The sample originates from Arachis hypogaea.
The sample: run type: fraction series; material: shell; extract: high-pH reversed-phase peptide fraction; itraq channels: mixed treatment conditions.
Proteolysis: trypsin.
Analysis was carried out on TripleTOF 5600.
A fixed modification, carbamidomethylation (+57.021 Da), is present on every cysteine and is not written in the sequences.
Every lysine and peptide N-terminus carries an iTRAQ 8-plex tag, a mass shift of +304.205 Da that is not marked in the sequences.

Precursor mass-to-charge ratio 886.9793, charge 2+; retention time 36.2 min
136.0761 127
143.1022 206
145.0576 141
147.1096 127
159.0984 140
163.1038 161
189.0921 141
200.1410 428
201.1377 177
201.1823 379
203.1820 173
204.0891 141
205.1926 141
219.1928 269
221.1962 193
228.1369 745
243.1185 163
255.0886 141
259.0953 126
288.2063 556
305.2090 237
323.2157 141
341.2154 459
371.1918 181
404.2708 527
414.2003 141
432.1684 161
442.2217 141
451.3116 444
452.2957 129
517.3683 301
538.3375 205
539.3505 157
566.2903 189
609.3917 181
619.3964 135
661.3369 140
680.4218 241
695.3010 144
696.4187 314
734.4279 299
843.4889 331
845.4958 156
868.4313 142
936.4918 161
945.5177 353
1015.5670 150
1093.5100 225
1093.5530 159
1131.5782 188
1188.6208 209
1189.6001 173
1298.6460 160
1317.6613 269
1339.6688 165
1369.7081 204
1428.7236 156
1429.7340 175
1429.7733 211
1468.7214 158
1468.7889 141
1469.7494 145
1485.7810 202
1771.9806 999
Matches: {"VLYPTLTDYDIR": "strong, 90%"}
Precursor mass error: -12.5 ppm
Explained intensity: 13%
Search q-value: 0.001
Peaks accounted for:
* 136.0761 = imm. Y
* 288.2063 = y2
* 517.3683 = b2
* 566.2903 = y4
* 680.4218 = b3
* 1093.5530 = y9
* 1369.7081 = y11
* 1485.7810 = b10